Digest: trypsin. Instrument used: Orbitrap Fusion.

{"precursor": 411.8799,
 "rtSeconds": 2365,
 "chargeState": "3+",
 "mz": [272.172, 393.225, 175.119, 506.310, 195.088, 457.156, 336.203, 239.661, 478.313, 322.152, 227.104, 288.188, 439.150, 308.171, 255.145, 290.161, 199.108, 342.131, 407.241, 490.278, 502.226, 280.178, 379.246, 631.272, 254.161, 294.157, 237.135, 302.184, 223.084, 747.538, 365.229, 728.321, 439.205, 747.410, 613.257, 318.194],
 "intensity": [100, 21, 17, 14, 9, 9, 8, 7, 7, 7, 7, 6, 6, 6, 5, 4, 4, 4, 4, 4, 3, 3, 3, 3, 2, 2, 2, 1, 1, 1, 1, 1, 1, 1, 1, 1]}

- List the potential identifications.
  VVHGIPEDDPR [99%]

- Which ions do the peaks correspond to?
  y1 at 175.119 | y2 at 272.172 | y4 at 502.226 | y5 at 631.272 | y6 at 728.321 | b3 at 336.203 | b4 at 393.225 | b5 at 506.310 | b6 2+ at 302.184 | y2-H2O at 254.161 | y2-NH3 at 255.145 | y5-H2O at 613.257 | b3-H2O at 318.194 | a4 at 365.229 | a5 at 478.313 | internal HG at 195.088 | internal PE-CO at 199.108 | internal PE at 227.104 | internal VH at 237.135 | internal VHG at 294.157 | internal HGI at 308.171 | internal PED at 342.131 | internal VHGI at 407.241 | internal PEDD at 457.156

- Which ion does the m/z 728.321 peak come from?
  m/z 728.321 corresponds to y6, i.e. the last 6 residues (PEDDPR), charge 1+.

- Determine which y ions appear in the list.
  y1, y2, y4, y5 and y6.

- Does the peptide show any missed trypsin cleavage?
  Count: 0.

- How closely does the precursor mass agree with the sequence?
  The m/z should be 411.8789 in theory, so the error is +2.4 ppm.